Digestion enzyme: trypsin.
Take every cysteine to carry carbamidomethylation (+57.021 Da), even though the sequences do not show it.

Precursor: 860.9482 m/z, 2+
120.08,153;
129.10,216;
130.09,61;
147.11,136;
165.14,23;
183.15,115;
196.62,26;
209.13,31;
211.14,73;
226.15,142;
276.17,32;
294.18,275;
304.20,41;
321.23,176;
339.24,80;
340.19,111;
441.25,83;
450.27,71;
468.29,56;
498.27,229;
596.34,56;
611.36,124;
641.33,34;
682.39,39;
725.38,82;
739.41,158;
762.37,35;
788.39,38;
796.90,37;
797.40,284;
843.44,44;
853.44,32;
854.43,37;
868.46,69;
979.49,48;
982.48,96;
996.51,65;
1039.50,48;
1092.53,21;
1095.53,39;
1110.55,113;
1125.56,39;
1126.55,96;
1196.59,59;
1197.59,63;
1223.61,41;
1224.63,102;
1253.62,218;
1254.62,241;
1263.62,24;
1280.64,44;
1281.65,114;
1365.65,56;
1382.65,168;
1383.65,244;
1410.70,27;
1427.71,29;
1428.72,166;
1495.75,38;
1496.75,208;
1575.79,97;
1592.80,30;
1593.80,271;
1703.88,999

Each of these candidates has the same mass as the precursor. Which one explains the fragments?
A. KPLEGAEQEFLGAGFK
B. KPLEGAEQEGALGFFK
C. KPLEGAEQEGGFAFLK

Final answer: B, KPLEGAEQEGALGFFK. Matches among the b and y ions: 19 for A, 27 for B and 19 for C.

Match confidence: 0.99
Interpreted peaks:
- 294.18: y2
- 1383.65: y13+i
- 1254.62: y12+i
- 498.27: y4
- 1253.62: y12
- 129.10: y1-H2O
- 321.23: b3-H2O
- 1382.65: y13
- 739.41: y7
- 226.15: b2
- 147.11: y1
- 611.36: y5
- 183.15: int(PL-CO)
- 1110.55: b11
- 340.19: int(PLE)
- 982.48: b9
- 441.25: y3
- 725.38: b7
- 339.24: b3
- 211.14: int(PL)
- 450.27: b4-H2O
- 868.46: y8
- 996.51: y9
- 1197.59: y11+i
- 130.09: y1-NH3
- 1196.59: y11
- 1365.65: y13-NH3
- 596.34: b6
- 1039.50: b10
- 979.49: y9-NH3
- 1280.64: b13
- 1223.61: b12
- 1125.56: y10
- 682.39: y6
- 1495.75: y14
- 788.39: y15-NH3(2+)
- 796.90: y15(2+)
- 276.17: y2-H2O
- 853.44: b8
- 209.13: b2-NH3
- 1592.80: y15
- 1427.71: b14
- 1410.70: b14-NH3
- 1263.62: b13-NH3
- 1092.53: b11-H2O